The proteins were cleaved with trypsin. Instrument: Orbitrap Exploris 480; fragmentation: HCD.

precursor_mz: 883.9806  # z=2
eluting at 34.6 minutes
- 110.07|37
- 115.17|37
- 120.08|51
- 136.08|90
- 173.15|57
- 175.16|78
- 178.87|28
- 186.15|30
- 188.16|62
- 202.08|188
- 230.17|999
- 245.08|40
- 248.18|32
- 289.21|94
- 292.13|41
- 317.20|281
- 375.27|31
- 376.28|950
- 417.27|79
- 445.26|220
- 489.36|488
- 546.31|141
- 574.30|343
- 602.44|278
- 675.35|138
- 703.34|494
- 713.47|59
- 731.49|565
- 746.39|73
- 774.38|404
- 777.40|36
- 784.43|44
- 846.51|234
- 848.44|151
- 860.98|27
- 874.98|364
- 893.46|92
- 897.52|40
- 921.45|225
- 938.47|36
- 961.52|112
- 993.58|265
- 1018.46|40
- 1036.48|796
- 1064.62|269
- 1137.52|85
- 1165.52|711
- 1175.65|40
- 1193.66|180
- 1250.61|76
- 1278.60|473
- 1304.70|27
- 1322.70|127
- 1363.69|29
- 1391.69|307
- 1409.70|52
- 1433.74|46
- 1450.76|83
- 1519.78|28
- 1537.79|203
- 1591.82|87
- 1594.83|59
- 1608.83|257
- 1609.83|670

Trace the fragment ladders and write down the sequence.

The precursor m/z of 883.9806 at charge 2+ translates to a neutral mass of 1765.947 Da.

y ladder, read from the C-terminal end, beginning with water plus a proton (19.018):
y1 376.28: +357.26 = K(+229.16)
y2 489.36: +113.08 = L/I
y3 602.44: +113.08 = L/I
y4 731.49: +129.05 = E
y5 846.51: +115.02 = D
y6 993.58: +147.07 = F
y7 1064.62: +71.04 = A
y8 1193.66: +129.04 = E
y9 1322.70: +129.04 = E
y10 1450.76: +128.06 = Q
From the end of the y ladder to the whole peptide (MH+): 316.19 = S with the terminal +229.16

With a proton (1.007) as the starting point, the b ladder from the N-terminus reads:
b1 317.20: +316.19 = S with the terminal +229.16
b2 445.26: +128.06 = Q
b3 574.30: +129.04 = E
b4 703.34: +129.04 = E
b5 774.38: +71.04 = A
b6 921.45: +147.07 = F
b7 1036.48: +115.03 = D
b8 1165.52: +129.04 = E
b9 1278.60: +113.08 = L/I
b10 1391.69: +113.09 = L/I
MH+ minus water minus the last b ion: 357.25 = K(+229.16)

The peptide that matches is [+229.1629]-SQEEAFDEIIK[+229.1629], with a calculated mass of 1765.950 Da. The steps do not tell L from I, so the letters chosen there are not shown by the ladders.

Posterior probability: 0.99
Fragment annotation: 376.28 y1; 489.36 y2; 602.44 y3; 731.49 y4; 846.51 y5; 993.58 y6; 1064.62 y7; 1193.66 y8; 1322.70 y9; 1450.76 y10; 317.20 b1; 445.26 b2; 574.30 b3; 703.34 b4; 774.38 b5; 921.45 b6; 1036.48 b7; 1165.52 b8; 1278.60 b9; 1391.69 b10; 713.47 y4-H2O; 1175.65 y8-H2O; 1304.70 y9-H2O; 1433.74 y10-NH3; 1018.46 b7-H2O; 289.21 a1; 417.27 a2; 546.31 a3; 675.35 a4; 746.39 a5; 893.46 a6; 1137.52 a8; 1250.61 a9; 1363.69 a10; 874.98 p-H2O++; 245.08 internal DE; 120.08 immonium F; 230.17 intact tag